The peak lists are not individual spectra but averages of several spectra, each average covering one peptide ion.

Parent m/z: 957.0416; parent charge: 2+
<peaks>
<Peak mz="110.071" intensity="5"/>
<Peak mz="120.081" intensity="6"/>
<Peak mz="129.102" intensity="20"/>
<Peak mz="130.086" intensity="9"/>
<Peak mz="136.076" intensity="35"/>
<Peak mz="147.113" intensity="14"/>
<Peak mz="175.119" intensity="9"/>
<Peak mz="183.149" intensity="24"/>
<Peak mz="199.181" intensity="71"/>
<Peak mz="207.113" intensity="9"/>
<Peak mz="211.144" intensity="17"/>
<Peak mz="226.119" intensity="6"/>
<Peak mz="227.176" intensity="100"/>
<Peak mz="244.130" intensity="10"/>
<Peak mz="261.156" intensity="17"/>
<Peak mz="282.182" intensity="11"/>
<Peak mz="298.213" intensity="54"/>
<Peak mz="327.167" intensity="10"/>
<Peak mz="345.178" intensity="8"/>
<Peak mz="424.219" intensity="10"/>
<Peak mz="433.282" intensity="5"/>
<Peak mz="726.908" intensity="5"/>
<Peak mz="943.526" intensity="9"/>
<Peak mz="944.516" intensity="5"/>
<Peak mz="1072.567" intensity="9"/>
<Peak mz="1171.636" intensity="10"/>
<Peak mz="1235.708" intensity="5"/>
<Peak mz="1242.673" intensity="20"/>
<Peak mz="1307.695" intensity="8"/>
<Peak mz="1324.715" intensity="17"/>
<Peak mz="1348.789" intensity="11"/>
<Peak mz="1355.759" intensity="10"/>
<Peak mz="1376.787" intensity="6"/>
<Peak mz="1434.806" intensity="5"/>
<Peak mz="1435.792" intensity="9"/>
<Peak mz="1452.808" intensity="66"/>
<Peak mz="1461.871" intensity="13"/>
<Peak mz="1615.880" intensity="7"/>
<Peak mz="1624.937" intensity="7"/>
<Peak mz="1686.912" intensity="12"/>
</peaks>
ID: LIAYPIAVEALSLIYNK and a sodium ion in place of a proton (+21.982 Da), position not fixed by the fragments
Match confidence: very high
Other contenders: none found
From protein: Maltose/maltodextrin-binding periplasmic protein (malE, P0AEX9)
Protein positions: 129-145
Protein's organism: Escherichia coli
Interpreted peaks: y1 147.113, y2 261.156, y3 424.219, y9 1072.567, y10 1171.636, y11 1242.673, y12 1355.759, y13 1452.808, y13++ 726.908, y14 1615.880, y15 1686.912, b2 227.176, b3 298.213, b13 1376.787, y1-H2O 129.102, y1-NH3 130.086, y2-NH3 244.130, y13-H2O 1434.806, y13-NH3 1435.792, a2 199.181, a13 1348.789, internal PI-CO 183.149, internal PI 211.144, internal PIA 282.182, Y immonium 136.076

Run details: The sample is from Escherichia coli. Method used for fragmentation: HCD.